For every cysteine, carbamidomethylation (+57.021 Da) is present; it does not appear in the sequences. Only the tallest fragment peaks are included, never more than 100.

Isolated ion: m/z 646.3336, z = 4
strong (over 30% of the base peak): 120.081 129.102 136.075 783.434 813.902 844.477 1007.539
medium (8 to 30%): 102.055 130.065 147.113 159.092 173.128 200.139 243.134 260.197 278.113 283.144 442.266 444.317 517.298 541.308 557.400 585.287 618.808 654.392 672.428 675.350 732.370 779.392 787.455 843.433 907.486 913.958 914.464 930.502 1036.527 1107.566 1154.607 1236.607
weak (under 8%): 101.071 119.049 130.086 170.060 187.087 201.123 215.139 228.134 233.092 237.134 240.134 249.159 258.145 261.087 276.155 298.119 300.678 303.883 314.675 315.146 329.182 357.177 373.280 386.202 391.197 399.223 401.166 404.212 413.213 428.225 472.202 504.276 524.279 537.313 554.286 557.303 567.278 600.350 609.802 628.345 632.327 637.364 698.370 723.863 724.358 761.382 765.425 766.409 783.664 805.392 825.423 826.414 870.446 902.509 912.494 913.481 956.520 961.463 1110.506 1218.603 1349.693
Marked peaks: 147.113 = y1 +K; 276.155 = y2 +E; 404.212 = y3 +Q; 517.298 = y4 +L; 632.327 = y5 +D; 779.392 = y6 +F; 907.486 = y7 +K; 1036.527 = y8 +E; 1107.566 = y9 +A; 554.286 = y9²⁺; 1236.607 = y10 +E; 618.808 = y10²⁺; 1349.693 = y11 +L; 675.350 = y11²⁺; 732.370 = y12²⁺ +N; 813.902 = y13²⁺ +Y; 870.446 = y14²⁺ +I; 913.958 = y15²⁺ +S; 200.139 = b2 +AK; 329.182 = b3 +E; 442.266 = b4 +L; 628.345 = b5 +W; 314.675 = b5²⁺; 843.433 = b7 +QS; 956.520 = b8 +I; 1218.603 = b20²⁺; 129.102 = y1-H2O; 130.086 = y1-NH3; 258.145 = y2-H2O; 386.202 = y3-H2O; 761.382 = y6-H2O; 609.802 = y10-H2O²⁺; 723.863 = y12-NH3²⁺; 805.392 = y13-NH3²⁺; 825.423 = b7-H2O; 826.414 = b7-NH3; 413.213 = b7-H2O²⁺; 600.350 = a5; 173.128 = int. SI-CO; 201.123 = int. SI; 215.139 = int. EL-CO; 228.134 = int. NL; 243.134 = int. EL; 278.113 = int. YN; 315.146 = int. WQ; 357.177 = int. NLE; 391.197 = int. IYN; 428.225 = int. LWQ; 101.071 = Imm-Q; 102.055 = Imm-E; 120.081 = Imm-F; 136.075 = Imm-Y; 159.092 = Imm-W; 724.358 = y12-NH3²⁺ M+1; 914.464 = y15²⁺ M+1
Rank 1: AKELWQSIYNLEAEKFDLQEK
Probability: 0.99
Modifications: none | Elemental formula: C118H180N28O37 | Precursor error: -0.4 ppm | Explained intensity: 60% | Protein match: Troponin T, cardiac muscle (TNNT2, P45379) | Taxon: Homo sapiens | Precursor neutral mass: 2581.305 Da

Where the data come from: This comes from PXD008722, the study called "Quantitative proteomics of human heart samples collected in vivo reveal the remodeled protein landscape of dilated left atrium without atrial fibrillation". The sample was prepared from Homo sapiens. Conditions of this sample: material: right atrium biopsy; clinical group: mitral valve regurgitation; fraction: 3. Protease used: trypsin. The instrument was Q Exactive, and the fragmentation method was HCD.